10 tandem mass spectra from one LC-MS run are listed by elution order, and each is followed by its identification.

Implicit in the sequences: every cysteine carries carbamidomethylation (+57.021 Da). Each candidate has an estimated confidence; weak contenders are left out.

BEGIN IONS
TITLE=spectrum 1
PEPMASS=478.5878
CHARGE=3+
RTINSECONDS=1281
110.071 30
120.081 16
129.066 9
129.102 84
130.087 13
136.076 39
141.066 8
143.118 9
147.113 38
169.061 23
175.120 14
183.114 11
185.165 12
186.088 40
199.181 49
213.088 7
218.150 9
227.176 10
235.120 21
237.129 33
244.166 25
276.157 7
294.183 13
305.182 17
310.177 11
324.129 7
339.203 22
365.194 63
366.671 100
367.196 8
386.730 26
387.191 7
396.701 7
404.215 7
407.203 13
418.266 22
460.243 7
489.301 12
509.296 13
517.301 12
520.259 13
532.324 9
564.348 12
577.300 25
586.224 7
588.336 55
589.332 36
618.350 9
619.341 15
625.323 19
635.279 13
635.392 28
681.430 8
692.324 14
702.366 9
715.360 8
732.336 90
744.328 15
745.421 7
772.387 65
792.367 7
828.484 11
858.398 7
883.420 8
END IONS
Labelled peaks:
ion	m/z
y1 +K	147.113
y2 +A	218.150
y3 +S	305.182
y4 +L	418.266
y5 +A	489.301
y6 +E	618.350
b4	460.243
b6 +EL	702.366
y1-H2O	129.102
y1-NH3	130.087
y7-NH3	715.360
Top hit: KTTEELNEALSAK
Confidence in the match: 90%

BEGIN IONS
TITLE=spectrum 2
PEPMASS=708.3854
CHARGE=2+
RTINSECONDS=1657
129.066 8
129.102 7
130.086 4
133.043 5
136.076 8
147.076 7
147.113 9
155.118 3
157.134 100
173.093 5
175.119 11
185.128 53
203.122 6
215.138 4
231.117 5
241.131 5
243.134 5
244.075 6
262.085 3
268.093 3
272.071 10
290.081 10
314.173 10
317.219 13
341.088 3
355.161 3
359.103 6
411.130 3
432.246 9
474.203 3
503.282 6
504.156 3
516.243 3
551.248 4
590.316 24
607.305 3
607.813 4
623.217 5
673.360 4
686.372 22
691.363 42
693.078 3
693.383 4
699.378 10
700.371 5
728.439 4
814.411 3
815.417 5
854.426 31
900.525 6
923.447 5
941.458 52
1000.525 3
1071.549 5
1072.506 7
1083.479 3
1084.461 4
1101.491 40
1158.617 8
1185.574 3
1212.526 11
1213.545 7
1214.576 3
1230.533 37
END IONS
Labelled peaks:
ion	m/z
y1 +R	175.119
y7	728.439
y9 +TA	900.525
y11 +EE	1158.617
b4	516.243
b9	1000.525
b10 +A	1071.549
b2-NH3	241.131
precursor-H2O++	699.378
Top hit: TREETAAQLAGLR
Confidence in the match: 90%
Probably co-isolated: AIECSYTSADGLK/2 at m/z 707.83, with y1 147.113, b2 185.128, b3 314.173, y3 317.219, y4 432.246, b4 474.203, y5 503.282, y6 590.316, y7 691.363, y8 854.426, y9 941.458, y10 1101.491, y11 1230.533

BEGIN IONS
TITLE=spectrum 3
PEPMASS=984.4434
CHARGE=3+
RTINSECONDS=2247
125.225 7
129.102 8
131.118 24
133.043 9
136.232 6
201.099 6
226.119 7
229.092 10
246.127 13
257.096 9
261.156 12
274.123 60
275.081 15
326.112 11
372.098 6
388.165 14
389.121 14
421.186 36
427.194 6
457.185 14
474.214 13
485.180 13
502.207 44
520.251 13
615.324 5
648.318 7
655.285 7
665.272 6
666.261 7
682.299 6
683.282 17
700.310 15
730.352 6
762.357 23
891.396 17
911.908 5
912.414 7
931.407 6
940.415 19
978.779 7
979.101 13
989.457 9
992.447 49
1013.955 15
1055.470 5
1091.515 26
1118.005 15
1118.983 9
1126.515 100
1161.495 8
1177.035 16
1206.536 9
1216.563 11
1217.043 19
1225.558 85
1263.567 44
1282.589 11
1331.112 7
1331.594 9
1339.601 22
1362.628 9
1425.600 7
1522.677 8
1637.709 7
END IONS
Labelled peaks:
ion	m/z
y2 +NK	261.156
y3 +C	421.186
y4 +V	520.251
y5 +Q	648.318
y6 +N	762.357
y7 +E	891.396
y8 +T	992.447
y9 +V	1091.515
y10 +D	1206.536
y11 +G	1263.567
y12 +V	1362.628
y13 +C	1522.677
y14 +D	1637.709
y16++ +GK	911.908
y17++ +G	940.415
y18++ +F	1013.955
y20++ +PQ	1126.515
y21++ +T	1177.035
y22++ +P	1225.558
y23++ +N	1282.589
y24++ +N	1339.601
b2 +LC	274.123
b3 +N	388.165
b4 +N	502.207
b6 +PT	700.310
y1-H2O	129.102
y17-H2O++	931.407
y20-NH3++	1118.005
y22-H2O++	1216.563
y22-NH3++	1217.043
b4-NH3	485.180
b6-H2O	682.299
b6-NH3	683.282
b9-NH3	1055.470
a2	246.127
a4	474.214
precursor-NH3+++	978.779
NN-CO internal	201.099
PQ internal	226.119
NN internal	229.092
CN internal	275.081
CNN internal	389.121
NNPT internal	427.194
PQFGGK internal	615.324
immonium C(cam)	133.043
y16++ isotope	912.414
Top hit: LCNNPTPQFGGKDCVGDVTENQVCNK
Confidence in the match: 99%

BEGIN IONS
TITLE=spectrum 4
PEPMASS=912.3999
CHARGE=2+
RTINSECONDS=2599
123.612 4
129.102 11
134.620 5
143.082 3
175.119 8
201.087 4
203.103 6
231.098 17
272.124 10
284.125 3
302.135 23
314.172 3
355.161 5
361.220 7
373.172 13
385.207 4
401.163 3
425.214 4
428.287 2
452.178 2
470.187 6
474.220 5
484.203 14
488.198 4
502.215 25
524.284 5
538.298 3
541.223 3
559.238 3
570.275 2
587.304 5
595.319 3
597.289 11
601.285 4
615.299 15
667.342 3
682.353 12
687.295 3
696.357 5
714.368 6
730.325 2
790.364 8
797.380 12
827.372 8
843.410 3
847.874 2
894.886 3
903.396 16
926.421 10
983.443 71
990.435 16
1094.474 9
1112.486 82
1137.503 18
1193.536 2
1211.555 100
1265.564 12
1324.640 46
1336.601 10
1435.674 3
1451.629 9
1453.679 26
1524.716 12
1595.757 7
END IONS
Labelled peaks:
ion	m/z
y1 +R	175.119
y3 +SY	425.214
y4 +L	538.298
y5 +E	667.342
y6 +C	827.372
y7 +Y	990.435
y8 +F	1137.503
y9 +Q	1265.564
y10 +A	1336.601
y11 +D	1451.629
y12++ +K	790.364
y13++ +D	847.874
b3 +EDK	373.172
b4 +D	488.198
b5 +A	559.238
b6 +Q	687.295
b3-H2O	355.161
b4-H2O	470.187
b5-H2O	541.223
precursor-H2O++	903.396
Top hit: EDKDAQFYCELSYR
Confidence in the match: 99%

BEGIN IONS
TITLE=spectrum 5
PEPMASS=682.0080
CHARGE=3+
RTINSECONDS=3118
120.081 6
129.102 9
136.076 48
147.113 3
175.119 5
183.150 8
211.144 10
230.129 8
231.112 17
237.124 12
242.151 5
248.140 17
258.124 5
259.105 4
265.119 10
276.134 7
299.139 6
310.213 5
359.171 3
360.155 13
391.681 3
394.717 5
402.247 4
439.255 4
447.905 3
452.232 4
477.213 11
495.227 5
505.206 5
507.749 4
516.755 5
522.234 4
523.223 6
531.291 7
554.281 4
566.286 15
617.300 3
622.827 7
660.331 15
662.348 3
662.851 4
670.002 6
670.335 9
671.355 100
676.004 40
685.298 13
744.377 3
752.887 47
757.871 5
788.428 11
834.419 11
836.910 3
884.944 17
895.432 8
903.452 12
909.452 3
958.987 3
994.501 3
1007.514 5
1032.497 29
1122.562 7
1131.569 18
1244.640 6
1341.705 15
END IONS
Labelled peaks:
ion	m/z
y1 +R	175.119
y3 +VQ	402.247
y4 +E	531.291
y5 +E	660.331
y6 +K	788.428
y6++	394.717
y7 +D	903.452
y7++	452.232
y8 +E	1032.497
y8++	516.755
y9 +V	1131.569
y9++	566.286
y10 +L	1244.640
y10++	622.827
y11 +P	1341.705
y11++	671.355
y12++ +Y	752.887
y13++ +Y	834.419
y14++ +T	884.944
b2 +QF	276.134
y8-H2O++	507.749
y11-H2O++	662.348
y12-NH3++	744.377
b2-H2O	258.124
b2-NH3	259.105
b3-H2O	359.171
b3-NH3	360.155
b4-H2O	522.234
b4-NH3	523.223
b5-H2O	685.298
b7-H2O	895.432
b8-H2O	994.501
a2	248.140
precursor-H2O+++	676.004
PL-CO internal	183.150
PL internal	211.144
TY-CO internal	237.124
TY internal	265.119
PLV internal	310.213
PLVE internal	439.255
PLVED internal	554.281
immonium F	120.081
immonium Y	136.076
y11-H2O++ isotope	662.851
Top hit: QFTYYPLVEDKEEVQR
Confidence in the match: 99%

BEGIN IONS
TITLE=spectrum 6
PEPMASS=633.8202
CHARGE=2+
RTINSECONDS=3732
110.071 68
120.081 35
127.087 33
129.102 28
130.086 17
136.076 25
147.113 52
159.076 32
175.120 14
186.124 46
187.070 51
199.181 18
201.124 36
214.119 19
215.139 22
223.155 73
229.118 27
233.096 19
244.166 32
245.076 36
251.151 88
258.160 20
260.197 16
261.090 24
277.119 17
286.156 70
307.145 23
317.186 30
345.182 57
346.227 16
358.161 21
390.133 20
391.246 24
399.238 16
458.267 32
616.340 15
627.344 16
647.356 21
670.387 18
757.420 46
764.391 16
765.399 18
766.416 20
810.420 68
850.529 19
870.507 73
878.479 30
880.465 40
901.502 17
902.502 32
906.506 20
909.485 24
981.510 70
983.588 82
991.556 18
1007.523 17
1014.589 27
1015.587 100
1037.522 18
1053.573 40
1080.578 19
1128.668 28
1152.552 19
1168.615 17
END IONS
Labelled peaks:
ion	m/z
y1 +K	147.113
y2 +C	307.145
y5 +NII	647.356
y6 +Y	810.420
y7 +V	909.485
b2 +ED	245.076
b3 +L	358.161
y1-H2O	129.102
y1-NH3	130.086
immonium Y	136.076
Top hit: EDLVYNIICK
Confidence in the match: 90%

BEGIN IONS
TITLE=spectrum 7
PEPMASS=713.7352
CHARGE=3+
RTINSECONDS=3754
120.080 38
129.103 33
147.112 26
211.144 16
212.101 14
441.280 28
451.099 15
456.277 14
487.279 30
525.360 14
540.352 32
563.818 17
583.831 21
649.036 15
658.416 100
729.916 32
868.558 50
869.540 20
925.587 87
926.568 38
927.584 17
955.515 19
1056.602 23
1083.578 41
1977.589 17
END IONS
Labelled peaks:
ion	m/z
y1 +K	147.112
y6	658.416
y8 +PL	868.558
y9 +G	925.587
y10 +M	1056.602
b4	441.280
b5 +V	540.352
b9	955.515
b10 +Q	1083.578
y1-H2O	129.103
y11-H2O++	583.831
PL internal	211.144
Top hit: KNVVVTQADQMGPLPSTLIK
Confidence in the match: 90%

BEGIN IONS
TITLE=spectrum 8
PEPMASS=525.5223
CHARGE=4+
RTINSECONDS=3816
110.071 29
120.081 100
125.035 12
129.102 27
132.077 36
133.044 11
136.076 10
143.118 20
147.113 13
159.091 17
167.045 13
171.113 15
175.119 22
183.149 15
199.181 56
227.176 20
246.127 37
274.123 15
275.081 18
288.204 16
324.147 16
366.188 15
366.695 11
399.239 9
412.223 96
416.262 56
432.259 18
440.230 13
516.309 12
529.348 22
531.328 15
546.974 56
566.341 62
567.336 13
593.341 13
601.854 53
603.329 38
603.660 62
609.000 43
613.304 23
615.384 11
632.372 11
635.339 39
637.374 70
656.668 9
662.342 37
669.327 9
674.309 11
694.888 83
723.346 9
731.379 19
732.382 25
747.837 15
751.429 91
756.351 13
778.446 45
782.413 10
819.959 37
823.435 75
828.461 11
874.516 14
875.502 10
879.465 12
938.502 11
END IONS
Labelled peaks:
ion	m/z
y1 +R	175.119
y2 +L	288.204
y3 +Q	416.262
y4 +L	529.348
y7 +PTF	874.516
y9++ +TR	566.341
y10++ +A	601.854
y11++ +A	637.374
y12++ +D	694.888
y13++ +L	751.429
y14++ +H	819.959
y14+++	546.974
y15+++ +W	609.000
y16+++ +C	662.342
b2 +NC	275.081
y3-NH3	399.239
y10-NH3++	593.341
WH internal	324.147
immonium H	110.071
immonium F	120.081
immonium C(cam)	133.044
immonium W	159.091
Top hit: NCWHLDAATRPTFLQLR
Confidence in the match: 99%

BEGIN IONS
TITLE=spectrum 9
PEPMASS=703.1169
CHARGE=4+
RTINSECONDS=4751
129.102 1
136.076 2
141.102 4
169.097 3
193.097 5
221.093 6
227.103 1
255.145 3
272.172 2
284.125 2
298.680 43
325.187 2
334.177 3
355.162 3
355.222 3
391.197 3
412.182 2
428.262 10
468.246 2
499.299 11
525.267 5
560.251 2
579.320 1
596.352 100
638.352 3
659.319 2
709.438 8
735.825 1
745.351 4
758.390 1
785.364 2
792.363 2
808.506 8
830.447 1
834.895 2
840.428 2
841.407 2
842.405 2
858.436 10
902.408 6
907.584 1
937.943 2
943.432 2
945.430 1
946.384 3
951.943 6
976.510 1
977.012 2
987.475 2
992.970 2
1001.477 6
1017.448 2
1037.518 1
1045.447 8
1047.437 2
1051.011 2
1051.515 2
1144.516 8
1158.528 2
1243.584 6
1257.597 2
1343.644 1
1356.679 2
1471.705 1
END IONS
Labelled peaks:
ion	m/z
y2 +PR	272.172
y4 +GV	428.262
y5 +A	499.299
y6 +P	596.352
y6++	298.680
y7 +I	709.438
y7++	355.222
y8 +V	808.506
y18++	976.510
b2 +GY	221.093
b3 +L	334.177
b4 +G	391.197
b7 +PEQ	745.351
b8 +L	858.436
b12	1343.644
b16++	902.408
b17++ +V	951.943
b18++ +V	1001.477
b19++ +V	1051.011
y2-NH3	255.145
b8-H2O	840.428
b8-NH3	841.407
b17-NH3++	943.432
b18-NH3++	992.970
a2	193.097
a8	830.447
PA-CO internal	141.102
PA internal	169.097
PE internal	227.103
GPE internal	284.125
PAGV internal	325.187
PEQ internal	355.162
GPEQ internal	412.182
PEQL internal	468.246
immonium Y	136.076
b8-NH3 isotope	842.405
y18++ isotope	977.012
b19++ isotope	1051.515
Top hit: GYLGPEQLPDCLKGCDVVVIPAGVPR
Confidence in the match: 99%

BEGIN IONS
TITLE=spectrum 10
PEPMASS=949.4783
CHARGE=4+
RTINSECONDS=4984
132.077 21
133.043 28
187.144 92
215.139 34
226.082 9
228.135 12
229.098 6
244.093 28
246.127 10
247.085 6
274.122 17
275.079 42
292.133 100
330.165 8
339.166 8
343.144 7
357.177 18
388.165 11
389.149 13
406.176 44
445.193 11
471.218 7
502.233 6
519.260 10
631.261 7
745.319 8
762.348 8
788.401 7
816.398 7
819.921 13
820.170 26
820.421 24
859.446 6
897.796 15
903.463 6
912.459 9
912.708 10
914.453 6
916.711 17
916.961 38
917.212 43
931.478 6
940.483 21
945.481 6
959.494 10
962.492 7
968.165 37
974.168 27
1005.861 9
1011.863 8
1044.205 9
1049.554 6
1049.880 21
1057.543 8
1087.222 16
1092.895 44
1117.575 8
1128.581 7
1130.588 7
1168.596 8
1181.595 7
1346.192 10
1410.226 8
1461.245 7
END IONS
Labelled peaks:
ion	m/z
y2 +CI	292.133
y3 +N	406.176
y4 +L	519.260
y6 +NE	762.348
b2 +TI	215.139
b3 +D	330.165
b4 +D	445.193
b9	1057.543
b10 +A	1128.581
b16++	914.453
b20++	1117.575
b21++ +Q	1181.595
b23+++ +TL	859.446
b24++ +D	1346.192
b24+++	897.796
b25++ +Q	1410.226
b25+++	940.483
b26+++ +T	974.168
b27+++ +L	1011.863
b28+++ +N	1049.880
b29+++ +E	1092.895
b30+++ +L	1130.588
b31+++ +N	1168.596
y2-H2O	274.122
y3-H2O	388.165
y3-NH3	389.149
y4-NH3	502.233
y6-NH3	745.319
a2	187.144
EN-H2O internal	226.082
LN internal	228.135
EN internal	244.093
LDQ internal	357.177
NELN internal	471.218
immonium C(cam)	133.043
Top hit: TIDDLEEKLAQAKEENVGLHQTLDQTLNELNCI
Confidence in the match: 99%

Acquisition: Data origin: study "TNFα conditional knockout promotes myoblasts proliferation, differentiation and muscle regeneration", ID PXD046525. The sample originates from Mus musculus. enzyme=trypsin. Setup: Orbitrap Exploris 480, HCD.